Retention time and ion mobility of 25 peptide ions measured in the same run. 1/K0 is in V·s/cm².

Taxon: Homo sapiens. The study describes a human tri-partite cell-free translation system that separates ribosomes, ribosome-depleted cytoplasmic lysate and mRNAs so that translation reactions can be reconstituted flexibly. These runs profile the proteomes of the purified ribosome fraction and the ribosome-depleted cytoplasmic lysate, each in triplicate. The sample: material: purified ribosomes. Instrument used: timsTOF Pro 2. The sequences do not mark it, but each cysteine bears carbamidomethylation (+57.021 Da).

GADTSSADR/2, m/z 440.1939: 4.7 min, 1/K0 0.747
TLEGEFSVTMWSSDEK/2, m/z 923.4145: 83.3 min, 1/K0 1.106
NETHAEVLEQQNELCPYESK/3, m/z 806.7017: 49.4 min, 1/K0 0.920
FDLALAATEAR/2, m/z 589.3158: 71.9 min, 1/K0 0.910
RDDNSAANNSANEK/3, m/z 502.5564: 6.9 min, 1/K0 0.734
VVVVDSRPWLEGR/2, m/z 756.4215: 61.1 min, 1/K0 1.030
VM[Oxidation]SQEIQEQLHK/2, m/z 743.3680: 27.2 min, 1/K0 1.017
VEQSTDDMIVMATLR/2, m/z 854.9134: 80.9 min, 1/K0 1.149
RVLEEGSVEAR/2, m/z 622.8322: 19.8 min, 1/K0 0.916
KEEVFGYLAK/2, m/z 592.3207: 48.7 min, 1/K0 0.916
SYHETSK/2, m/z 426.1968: 1.1 min, 1/K0 0.759
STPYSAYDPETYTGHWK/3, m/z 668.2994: 61.8 min, 1/K0 0.923
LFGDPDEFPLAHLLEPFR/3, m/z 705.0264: 105.0 min, 1/K0 0.914
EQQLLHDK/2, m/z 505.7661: 14.0 min, 1/K0 0.822
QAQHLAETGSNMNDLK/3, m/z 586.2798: 28.2 min, 1/K0 0.882
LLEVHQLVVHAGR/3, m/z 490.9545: 50.3 min, 1/K0 0.798
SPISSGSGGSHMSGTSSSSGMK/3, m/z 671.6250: 18.6 min, 1/K0 0.935
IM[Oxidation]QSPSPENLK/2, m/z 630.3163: 28.9 min, 1/K0 0.907
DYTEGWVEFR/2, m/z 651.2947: 76.8 min, 1/K0 0.937
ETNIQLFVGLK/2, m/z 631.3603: 84.6 min, 1/K0 0.938
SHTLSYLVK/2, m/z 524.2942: 35.0 min, 1/K0 0.900
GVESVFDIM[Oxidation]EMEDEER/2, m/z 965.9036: 83.4 min, 1/K0 1.104
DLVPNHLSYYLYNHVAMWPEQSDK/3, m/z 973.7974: 94.9 min, 1/K0 1.025
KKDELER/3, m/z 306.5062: 5.2 min, 1/K0 0.651
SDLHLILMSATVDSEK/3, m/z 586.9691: 78.9 min, 1/K0 0.851